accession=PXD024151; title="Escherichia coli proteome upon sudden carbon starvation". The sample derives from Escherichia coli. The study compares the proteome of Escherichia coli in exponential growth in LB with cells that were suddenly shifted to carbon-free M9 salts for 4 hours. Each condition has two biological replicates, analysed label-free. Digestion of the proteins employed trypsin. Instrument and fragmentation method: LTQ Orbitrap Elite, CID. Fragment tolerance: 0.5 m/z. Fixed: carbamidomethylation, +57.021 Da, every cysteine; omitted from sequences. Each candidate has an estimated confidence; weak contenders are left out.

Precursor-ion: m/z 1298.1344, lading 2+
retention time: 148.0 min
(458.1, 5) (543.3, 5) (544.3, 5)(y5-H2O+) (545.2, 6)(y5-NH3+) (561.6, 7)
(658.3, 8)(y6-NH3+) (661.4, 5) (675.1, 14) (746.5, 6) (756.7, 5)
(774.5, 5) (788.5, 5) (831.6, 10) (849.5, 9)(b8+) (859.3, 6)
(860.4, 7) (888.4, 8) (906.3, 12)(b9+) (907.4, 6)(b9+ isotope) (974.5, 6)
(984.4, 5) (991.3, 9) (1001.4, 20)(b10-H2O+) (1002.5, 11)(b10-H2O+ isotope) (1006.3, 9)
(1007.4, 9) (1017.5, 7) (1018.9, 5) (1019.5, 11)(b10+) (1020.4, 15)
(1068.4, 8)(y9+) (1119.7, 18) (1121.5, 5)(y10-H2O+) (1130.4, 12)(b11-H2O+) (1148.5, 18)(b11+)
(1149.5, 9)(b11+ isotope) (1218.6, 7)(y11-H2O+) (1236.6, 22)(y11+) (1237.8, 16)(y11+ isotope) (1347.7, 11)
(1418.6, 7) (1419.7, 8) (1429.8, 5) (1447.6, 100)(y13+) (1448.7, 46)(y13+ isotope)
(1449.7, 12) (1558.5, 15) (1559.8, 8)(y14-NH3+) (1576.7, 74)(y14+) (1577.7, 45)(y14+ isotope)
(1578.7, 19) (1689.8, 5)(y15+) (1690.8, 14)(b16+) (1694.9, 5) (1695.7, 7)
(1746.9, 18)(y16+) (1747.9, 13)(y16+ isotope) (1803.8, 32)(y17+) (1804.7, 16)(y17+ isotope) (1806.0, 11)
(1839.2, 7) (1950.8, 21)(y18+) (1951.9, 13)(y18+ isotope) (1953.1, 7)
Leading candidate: GMDVLEFGGIEPNPAYETLMNAVK (confidence 0.90)
Modified residues: none; Formula: C115H179N27O37S2; Precursor error: +5.6 ppm; Intensity explained: 68%; Protein: NADPH-dependent aldehyde reductase YqhD (yqhD, Q46856); Protein positions: 56-79; Taxon: Escherichia coli; Observed mass: 2594.254 Da